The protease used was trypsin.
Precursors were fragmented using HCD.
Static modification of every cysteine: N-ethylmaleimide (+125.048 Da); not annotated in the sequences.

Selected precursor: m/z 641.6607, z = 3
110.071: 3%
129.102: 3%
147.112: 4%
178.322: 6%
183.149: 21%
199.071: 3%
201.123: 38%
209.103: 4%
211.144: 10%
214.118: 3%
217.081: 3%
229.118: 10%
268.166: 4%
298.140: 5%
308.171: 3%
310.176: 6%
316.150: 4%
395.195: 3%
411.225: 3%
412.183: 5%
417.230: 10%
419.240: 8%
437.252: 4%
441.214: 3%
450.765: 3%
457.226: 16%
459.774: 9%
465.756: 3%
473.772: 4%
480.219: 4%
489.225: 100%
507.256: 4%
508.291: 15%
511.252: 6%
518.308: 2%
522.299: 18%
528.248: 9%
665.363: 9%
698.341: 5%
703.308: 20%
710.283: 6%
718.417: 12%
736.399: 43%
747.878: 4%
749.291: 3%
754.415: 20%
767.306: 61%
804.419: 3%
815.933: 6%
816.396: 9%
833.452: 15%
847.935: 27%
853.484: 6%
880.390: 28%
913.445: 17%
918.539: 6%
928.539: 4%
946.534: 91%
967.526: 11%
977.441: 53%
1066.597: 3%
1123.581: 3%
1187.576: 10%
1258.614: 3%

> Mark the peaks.
147.11 y1 +K, 395.20 y3 +TM[+15.9949], 710.28 y5 +SC, 767.31 y6 +G, 880.39 y7 +L, 977.44 y8 +P, 489.23 y8²⁺, 1187.58 y10 +PI, 1258.61 y11 +A, 698.34 y12²⁺ +H, 747.88 y13²⁺ +V, 804.42 y14²⁺ +L, 847.94 y15²⁺ +S, 229.12 b2 +DL, 316.15 b3 +S, 665.36 b6 +LVH, 736.40 b7 +A, 833.45 b8 +P, 417.23 b8²⁺, 946.53 b9 +I, 473.77 b9²⁺, 522.30 b10²⁺ +P, 129.10 y1-H2O, 703.31 y6-CH4SO, 749.29 y6-H2O, 816.40 y7-CH4SO, 913.45 y8-CH4SO, 457.23 y8-CH4SO²⁺, 480.22 y8-H2O²⁺, 1123.58 y10-CH4SO, 815.93 y15-CH4SO²⁺, 298.14 b3-H2O, 411.23 b4-H2O, 201.12 a2, 918.54 a9, 183.15 int(PI-CO), 209.10 int(HA), 211.14 int(PI), 268.17 int(PLG), 308.17 int(VHA), 419.24 int(HAPI), 437.25 int(SLVH), 110.07 immonium H

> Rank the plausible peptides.
1. DLSLVHAPIPLGSCTM[+15.9949]K - confident

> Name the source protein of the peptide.
glycine dehydrogenase (aminomethyl-transferring) (RHTO0S_05e06458g, A0A061B115, Rhodotorula toruloides), residues 597 to 613 (other genes whose proteins hold it: 3).

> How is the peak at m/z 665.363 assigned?
The ion at m/z 665.363 is b6, corresponding to the first 6 residues (DLSLVH), charge 1+.

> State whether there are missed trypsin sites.
None were missed.